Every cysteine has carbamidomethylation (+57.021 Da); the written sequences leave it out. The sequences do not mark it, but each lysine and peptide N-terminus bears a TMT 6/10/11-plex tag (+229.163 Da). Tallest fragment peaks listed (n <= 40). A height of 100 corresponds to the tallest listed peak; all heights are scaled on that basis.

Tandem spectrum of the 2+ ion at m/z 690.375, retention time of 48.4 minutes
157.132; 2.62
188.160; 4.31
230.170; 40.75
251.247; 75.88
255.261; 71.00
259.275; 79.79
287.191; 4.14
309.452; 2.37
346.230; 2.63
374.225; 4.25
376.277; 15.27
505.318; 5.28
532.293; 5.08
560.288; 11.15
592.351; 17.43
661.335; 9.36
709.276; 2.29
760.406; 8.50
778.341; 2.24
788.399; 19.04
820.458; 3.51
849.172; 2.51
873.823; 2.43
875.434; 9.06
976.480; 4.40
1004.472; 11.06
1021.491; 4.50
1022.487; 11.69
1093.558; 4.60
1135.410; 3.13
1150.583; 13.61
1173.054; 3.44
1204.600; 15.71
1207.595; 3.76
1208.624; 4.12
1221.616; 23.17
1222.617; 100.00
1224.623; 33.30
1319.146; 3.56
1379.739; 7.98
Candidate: GSGEEVSEK
Posterior probability: 99%
Modifications: only the fixed ones
Calculated monoisotopic mass: 1378.7346 Da
Share of listed intensity explained: 27%
Cleavages seen: 6 of 8
Neutral mass: 1378.735 Da
Residues whose order the peaks leave open: G3-E4, E5-V6
Ion assignments:
157.132; 2.62 "unassigned"
188.160; 4.31 "unassigned"
230.170; 40.75 "tag ion"
251.247; 75.88 "unassigned"
255.261; 71.00 "unassigned"
259.275; 79.79 "unassigned"
287.191; 4.14 "b1"
309.452; 2.37 "unassigned"
346.230; 2.63 "a2"
374.225; 4.25 "b2"
376.277; 15.27 "y1"
505.318; 5.28 "y2"
532.293; 5.08 "a4"
560.288; 11.15 "b4"
592.351; 17.43 "y3"
661.335; 9.36 "unassigned"
709.276; 2.29 "unassigned"
760.406; 8.50 "a6"
778.341; 2.24 "unassigned"
788.399; 19.04 "b6"
820.458; 3.51 "y5"
849.172; 2.51 "unassigned"
873.823; 2.43 "unassigned"
875.434; 9.06 "b7"
976.480; 4.40 "a8"
1004.472; 11.06 "b8"
1021.491; 4.50 "unassigned"
1022.487; 11.69 "unassigned"
1093.558; 4.60 "y8"
1135.410; 3.13 "unassigned"
1150.583; 13.61 "unassigned"
1173.054; 3.44 "unassigned"
1204.600; 15.71 "unassigned"
1207.595; 3.76 "unassigned"
1208.624; 4.12 "unassigned"
1221.616; 23.17 "unassigned"
1222.617; 100.00 "unassigned"
1224.623; 33.30 "unassigned"
1319.146; 3.56 "unassigned"
1379.739; 7.98 "prec"

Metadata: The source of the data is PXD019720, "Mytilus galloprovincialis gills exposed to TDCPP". The analysed material came from Mytilus galloprovincialis. Sample details: run type: fraction series; material: gills; mixed conditions: control, solvent control (acetone) and TDCPP 10 µg/L at 7 and 28 days; extract: high pH reversed-phase peptide fraction; fraction: fraction 1. Protease used: trypsin. The experiment used LTQ Orbitrap Elite as its mass spectrometer.